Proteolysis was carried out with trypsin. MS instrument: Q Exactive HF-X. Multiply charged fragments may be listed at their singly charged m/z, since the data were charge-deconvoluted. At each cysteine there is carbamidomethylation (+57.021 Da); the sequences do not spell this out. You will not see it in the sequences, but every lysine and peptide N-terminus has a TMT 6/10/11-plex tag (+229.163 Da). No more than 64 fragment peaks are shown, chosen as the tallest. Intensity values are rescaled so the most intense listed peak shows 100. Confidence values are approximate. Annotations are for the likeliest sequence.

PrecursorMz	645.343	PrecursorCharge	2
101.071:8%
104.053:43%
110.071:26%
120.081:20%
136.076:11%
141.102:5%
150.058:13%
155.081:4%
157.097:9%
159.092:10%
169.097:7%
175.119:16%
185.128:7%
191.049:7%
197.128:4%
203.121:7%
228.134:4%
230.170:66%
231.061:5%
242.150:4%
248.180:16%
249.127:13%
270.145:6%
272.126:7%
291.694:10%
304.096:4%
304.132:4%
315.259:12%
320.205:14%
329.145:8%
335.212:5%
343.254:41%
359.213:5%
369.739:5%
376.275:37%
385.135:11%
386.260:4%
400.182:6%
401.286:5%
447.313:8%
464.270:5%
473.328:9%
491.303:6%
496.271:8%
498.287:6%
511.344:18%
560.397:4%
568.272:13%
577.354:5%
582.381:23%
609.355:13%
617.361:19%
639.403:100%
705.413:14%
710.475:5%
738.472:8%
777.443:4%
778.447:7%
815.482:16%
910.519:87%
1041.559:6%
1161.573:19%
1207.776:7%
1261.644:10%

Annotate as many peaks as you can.
imm M = 104.05, y1 = 150.06, int(AGV) = 228.13, tag ion = 230.17, y2 = 249.13, int(VGD) = 272.13, int(GDM) = 304.10, a1 = 315.26, int(GVGD) = 329.15, b1 = 343.25, b3 = 511.34, b4 = 582.38, b5 = 639.40, a6 = 710.48, b6 = 738.47, b8 = 910.52, b9 = 1041.56

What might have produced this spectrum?
LPAAGVGDMVM 99%